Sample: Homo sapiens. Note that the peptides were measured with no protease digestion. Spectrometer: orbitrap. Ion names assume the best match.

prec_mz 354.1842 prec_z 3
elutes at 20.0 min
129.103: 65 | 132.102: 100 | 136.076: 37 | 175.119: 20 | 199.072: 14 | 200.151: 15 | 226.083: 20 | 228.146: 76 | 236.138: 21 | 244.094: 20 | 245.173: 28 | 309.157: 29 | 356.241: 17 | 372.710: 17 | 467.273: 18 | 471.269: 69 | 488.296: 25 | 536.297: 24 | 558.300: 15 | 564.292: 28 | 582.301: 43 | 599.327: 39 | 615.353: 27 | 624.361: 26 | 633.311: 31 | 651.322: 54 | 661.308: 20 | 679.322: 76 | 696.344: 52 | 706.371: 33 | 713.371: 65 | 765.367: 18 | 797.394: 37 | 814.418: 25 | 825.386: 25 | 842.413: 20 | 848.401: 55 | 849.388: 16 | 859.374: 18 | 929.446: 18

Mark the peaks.
y1 +L (132.102), b2 +RA (228.146), b3 +K (356.241), b4 +D (471.269), b4++ (236.138), b5 +Q (599.327), b6 +N (713.371), b7 +E (842.413), b8 +S (929.446), b5-NH3 (582.301), b6-NH3 (696.344), b7-NH3 (825.386), a2 (200.151), a7 (814.418), internal-DQ (244.094)

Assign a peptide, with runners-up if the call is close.
RAKDQNESL - very strong, 99%

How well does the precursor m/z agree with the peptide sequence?
m/z calculated: 354.1842. Resulting error: -0.1 ppm.

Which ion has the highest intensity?
The m/z 132.102 peak is y1, meaning the last residue (L), charge 1+.

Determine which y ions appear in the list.
y1.